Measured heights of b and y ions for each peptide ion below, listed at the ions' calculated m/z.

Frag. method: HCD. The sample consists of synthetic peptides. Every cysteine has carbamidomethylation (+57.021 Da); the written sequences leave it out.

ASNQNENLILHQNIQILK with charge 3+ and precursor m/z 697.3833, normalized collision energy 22
147.1128	30	y1
159.0764	89	b2
260.1969	26	y2
273.1194	51	b3
373.2809	13	y3
401.1779	115	b4
497.2956	85	y8++
501.3395	15	y4
515.2208	55	b5
553.8376	121	y9++
610.3797	203	y10++
617.8124	14	b11++
644.2634	23	b6
666.9218	87	y11++
723.9432	297	y12++
728.4665	24	y6
758.3064	12	b7
788.4645	428	y13++
845.4860	999	y14++
856.5251	46	y7
859.4344	26	b15++
871.3904	21	b8
909.5153	446	y15++
915.9765	24	b16++
966.5367	346	y16++
972.5185	34	b17++
984.4745	15	b9
993.5840	39	y8
1010.0527	32	y17++
1106.6681	32	y9
1219.7521	12	y10

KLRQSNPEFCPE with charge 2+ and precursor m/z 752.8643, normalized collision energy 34
148.0604	24	y1
242.1863	4	b2
245.1132	999	y2
364.2141	27	b6++
398.2874	27	b3
405.1439	189	y3
412.7405	42	b7++
477.2618	169	b8++
526.3460	10	b4
550.7960	104	b9++
630.8113	73	b10++
679.3377	6	b11++
727.4210	181	b6
778.3076	18	y6
824.4737	16	b7
953.5163	151	b8
1100.5847	97	b9
1260.6154	39	b10
1263.5422	7	y10
1376.6263	3	y11

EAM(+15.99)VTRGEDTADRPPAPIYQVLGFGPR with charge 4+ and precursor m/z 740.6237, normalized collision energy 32
175.1190	53	y1
201.0870	42	b2
272.1717	42	y2
323.6872	34	y6++
329.1932	151	y3
348.1224	30	b3
476.2616	188	y4
518.7823	25	y9++
533.2831	999	y5
571.9335	18	b16+++
604.2845	27	b17+++
623.8508	14	y11++
641.9791	24	b18+++
646.3671	842	y6
652.3548	18	y18+++
704.3396	13	b6
745.4355	447	y7
804.7521	17	y22+++
838.4347	94	y23+++
857.3967	409	b16++
871.4575	110	y24+++
873.4941	223	y8
891.9861	22	y16++
920.4693	87	y25+++
927.5047	39	y17++
962.4651	451	b18++
978.0285	31	y18++
1036.5575	163	y9
1043.9967	199	b19++
1108.0260	228	b20++
1157.5603	67	b21++
1292.5424	18	b12